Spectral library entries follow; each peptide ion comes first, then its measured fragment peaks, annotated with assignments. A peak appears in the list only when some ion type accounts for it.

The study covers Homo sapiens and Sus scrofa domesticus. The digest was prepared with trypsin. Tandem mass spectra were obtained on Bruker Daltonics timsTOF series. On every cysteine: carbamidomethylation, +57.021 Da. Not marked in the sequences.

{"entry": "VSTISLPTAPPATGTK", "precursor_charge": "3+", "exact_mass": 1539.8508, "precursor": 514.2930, "mass": [270.145, 302.170, 336.189, 367.198, 399.222, 406.230, 415.254, 470.259, 470.756, 477.261, 488.273, 518.300, 556.311, 574.320, 583.347, 653.361, 671.375, 742.414, 843.457, 852.484, 922.506, 940.507], "rel_int": [3.2, 5.2, 9.7, 3.2, 2.5, 5.5, 3.0, 7.7, 9.0, 4.4, 3.9, 3.5, 6.1, 67.7, 4.3, 6.9, 100.0, 12.3, 11.1, 2.7, 7.0, 8.2], "annotation": ["b3-H2O", "internal STI", "y7 2+", "internal PTAP", "internal SLPT", "y4", "internal TISL", "b5-H2O", "y10 2+", "y5", "b5", "y11-H2O 2+", "y6-H2O", "y6", "b6-H2O", "y7-H2O", "y7", "y8", "y9", "b9-H2O", "y10-H2O", "y10"]}
Chance of being right: 99%